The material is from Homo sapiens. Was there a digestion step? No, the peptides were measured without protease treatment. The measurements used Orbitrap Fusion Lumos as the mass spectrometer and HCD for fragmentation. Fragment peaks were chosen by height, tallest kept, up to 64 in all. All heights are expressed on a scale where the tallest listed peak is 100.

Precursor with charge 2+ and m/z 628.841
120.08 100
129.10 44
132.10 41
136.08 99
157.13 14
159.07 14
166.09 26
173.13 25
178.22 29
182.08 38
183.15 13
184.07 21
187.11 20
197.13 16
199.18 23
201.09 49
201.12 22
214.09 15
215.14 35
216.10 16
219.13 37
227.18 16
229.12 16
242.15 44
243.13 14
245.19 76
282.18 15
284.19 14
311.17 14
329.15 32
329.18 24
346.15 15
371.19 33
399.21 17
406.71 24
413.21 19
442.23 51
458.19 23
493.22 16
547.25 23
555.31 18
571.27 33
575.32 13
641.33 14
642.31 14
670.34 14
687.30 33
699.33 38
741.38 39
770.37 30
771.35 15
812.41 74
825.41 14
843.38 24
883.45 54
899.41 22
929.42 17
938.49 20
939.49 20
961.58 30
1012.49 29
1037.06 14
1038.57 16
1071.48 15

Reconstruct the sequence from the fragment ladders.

Neutral mass 1255.667 Da (precursor m/z 628.841, 2+).

b ladder (N-terminus first), start = proton (1.007):
b2 242.15: +241.14 = a gap that fits L/I + Q (order open)
b4 442.23: +200.08 = a gap that fits A + E, or C + P (order open)
b5 555.31: +113.08 = L/I
b6 670.34: +115.03 = D
b7 741.38: +71.04 = A
b8 812.41: +71.03 = A
b9 883.45: +71.04 = A
b10 1012.49: +129.04 = E
Step from the last b ion to MH+ less water: 226.17 = perhaps L/I + L/I

Together the steps give [241.14][200.08]LDAAAE[226.17], with each open stretch written as its mass. L stands for leucine or isoleucine, which have the same mass.

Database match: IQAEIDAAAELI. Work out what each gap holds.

- IQ: calculated 241.143, observed 241.14
- AE: calculated 200.080, observed 200.08
- LI: calculated 226.168, observed 226.17
Its calculated mass is 1255.666 Da, and the precursor gives 1255.667.

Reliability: 99%
Annotation: {"y1+ +I": 132.10, "y2+ +L": 245.19, "b2+ +IQ": 242.15, "b4+ +AE": 442.23, "b5+ +I": 555.31, "b6+ +D": 670.34, "b7+ +A": 741.38, "b8+ +A": 812.41, "b9+ +A": 883.45, "b10+ +E": 1012.49, "y2-H2O+": 227.18, "internal QAE": 329.15, "internal IDAA": 371.19}